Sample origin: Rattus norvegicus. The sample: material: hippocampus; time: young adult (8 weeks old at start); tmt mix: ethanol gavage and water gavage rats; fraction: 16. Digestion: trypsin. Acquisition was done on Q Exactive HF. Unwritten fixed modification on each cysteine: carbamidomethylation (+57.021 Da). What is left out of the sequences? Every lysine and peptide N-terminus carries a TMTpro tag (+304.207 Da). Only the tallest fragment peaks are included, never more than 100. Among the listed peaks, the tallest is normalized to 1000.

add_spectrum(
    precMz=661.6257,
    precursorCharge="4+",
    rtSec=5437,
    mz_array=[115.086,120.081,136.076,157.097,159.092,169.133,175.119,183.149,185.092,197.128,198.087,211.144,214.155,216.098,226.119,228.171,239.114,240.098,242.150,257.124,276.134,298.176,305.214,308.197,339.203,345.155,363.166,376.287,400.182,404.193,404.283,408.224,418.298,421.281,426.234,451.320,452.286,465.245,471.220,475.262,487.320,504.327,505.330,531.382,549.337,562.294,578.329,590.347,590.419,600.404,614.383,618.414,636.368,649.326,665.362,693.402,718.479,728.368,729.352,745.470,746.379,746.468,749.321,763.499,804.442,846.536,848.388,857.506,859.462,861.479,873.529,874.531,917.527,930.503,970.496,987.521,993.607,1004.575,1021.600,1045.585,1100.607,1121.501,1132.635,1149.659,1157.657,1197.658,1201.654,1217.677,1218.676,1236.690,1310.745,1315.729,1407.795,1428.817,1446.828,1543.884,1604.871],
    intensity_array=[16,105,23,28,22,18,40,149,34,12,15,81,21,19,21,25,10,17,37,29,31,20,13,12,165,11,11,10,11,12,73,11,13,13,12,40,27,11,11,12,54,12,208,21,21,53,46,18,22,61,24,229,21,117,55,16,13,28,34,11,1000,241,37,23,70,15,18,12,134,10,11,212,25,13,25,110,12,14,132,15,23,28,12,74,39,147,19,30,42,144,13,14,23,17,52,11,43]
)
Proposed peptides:
1. VTIQQFQSPLPIQIPSSQATR: very high
Mods: only the fixed ones; Chemical formula: C112[13C]7H196N30[15N]2O35; Explained intensity: 85%; Cleavages seen: 18 of 20; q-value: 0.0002; Observed mass: 2642.474 Da; Order taken from the database: Q18-T20
Fragment assignments:
| m/z | ion |
|---|---|
| 746.38 | y7 |
| 746.47 | b4 |
| 618.41 | b3 |
| 874.53 | b5 |
| 505.33 | b2 |
| 339.20 | internal-PIQ |
| 183.15 | internal-PL-CO |
| 1197.66 | y11 |
| 1236.69 | b8 |
| 859.46 | y8 |
| 1021.60 | b6 |
| 649.33 | y6 |
| 987.52 | y9 |
| 120.08 | immonium F |
| 211.14 | internal-PL |
| 1149.66 | b7 |
| 404.28 | b1 |
| 600.40 | b3-H2O |
| 487.32 | b2-H2O |
| 562.29 | y5 |
| 1446.83 | b10 |
| 1604.87 | y15-H2O |
| 1218.68 | b8-H2O |
| 175.12 | y1 |
| 242.15 | internal-IQ |
| 729.35 | y7-NH3 |
| 185.09 | internal-SP |
| 276.13 | internal-QF |
| 257.12 | internal-QQ |
| 157.10 | internal-SP-CO |
| 728.37 | y7-H2O |
| 452.29 | internal-LPIQ |
| 970.50 | y9-NH3 |
| 1100.61 | y10 |
| 1407.80 | y13 |
| 590.42 | a3 |
| 636.37 | internal-PIQIPS |
| 214.16 | internal-IQ-CO |
| 549.34 | internal-PLPIQ |
| 298.18 | internal-SPL |
| 216.10 | internal-QS |
| 1428.82 | b10-H2O |
| 198.09 | internal-QS-H2O |
| 846.54 | a5 |
| 1315.73 | b9-H2O |
| 1004.58 | b6-NH3 |
| 718.48 | a4 |
| 421.28 | internal-PLPI |
| 305.21 | cleaved tag |
| 1310.75 | y12 |
| 857.51 | b5-NH3 |
| 426.23 | internal-QSPL |
| 404.19 | internal-QQF |
| 993.61 | a6 |
| 1132.64 | b7-NH3 |
| 308.20 | internal-PLP |
| 475.26 | y4 |
| 363.17 | internal-FQS |
| 1543.88 | b11 |
| 345.16 | internal-FQS-H2O |
| 400.18 | internal-PSSQ |
| 471.22 | internal-PSSQA |
| 376.29 | a1 |